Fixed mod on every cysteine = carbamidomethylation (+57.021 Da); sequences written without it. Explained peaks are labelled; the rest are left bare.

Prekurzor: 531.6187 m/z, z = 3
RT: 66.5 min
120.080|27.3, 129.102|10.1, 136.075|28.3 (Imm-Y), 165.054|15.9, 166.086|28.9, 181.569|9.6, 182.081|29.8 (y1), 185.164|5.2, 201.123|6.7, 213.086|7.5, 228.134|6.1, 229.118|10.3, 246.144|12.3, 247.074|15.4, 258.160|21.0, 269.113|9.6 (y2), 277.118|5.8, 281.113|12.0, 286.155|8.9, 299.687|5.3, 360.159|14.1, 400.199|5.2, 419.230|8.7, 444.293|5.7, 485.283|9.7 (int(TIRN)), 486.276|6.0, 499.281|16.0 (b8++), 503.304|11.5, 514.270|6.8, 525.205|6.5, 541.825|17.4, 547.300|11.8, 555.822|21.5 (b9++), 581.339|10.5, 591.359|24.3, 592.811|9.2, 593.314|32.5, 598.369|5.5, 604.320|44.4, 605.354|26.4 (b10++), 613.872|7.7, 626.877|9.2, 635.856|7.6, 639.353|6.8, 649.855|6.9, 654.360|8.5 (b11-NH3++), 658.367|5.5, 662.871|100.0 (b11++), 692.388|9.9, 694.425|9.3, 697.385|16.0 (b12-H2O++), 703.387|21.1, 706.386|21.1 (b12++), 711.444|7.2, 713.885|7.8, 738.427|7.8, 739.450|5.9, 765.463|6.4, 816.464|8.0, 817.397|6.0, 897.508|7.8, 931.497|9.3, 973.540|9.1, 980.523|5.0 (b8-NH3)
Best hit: RQVETIRNLVDSY (90%)
PTMs: none; Molecular formula: C68H113N21O23; Theoretical neutral mass: 1591.8318 Da; Precursor error: +1.5 ppm; Bonds covered: 5 of 12; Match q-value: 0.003; Measured neutral mass: 1591.834 Da; Cleavage: one end was not made by the enzyme; Stretches of unproven order: R1-N8

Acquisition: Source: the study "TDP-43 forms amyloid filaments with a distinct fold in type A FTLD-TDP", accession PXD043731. The sample analysed here came from Homo sapiens. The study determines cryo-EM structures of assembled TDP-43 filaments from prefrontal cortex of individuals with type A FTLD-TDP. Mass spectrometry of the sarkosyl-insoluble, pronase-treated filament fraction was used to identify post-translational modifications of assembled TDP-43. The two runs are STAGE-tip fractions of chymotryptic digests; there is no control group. Digestion enzyme: chymotrypsin. Fragment spectra were generated by HCD and measured on Orbitrap Eclipse.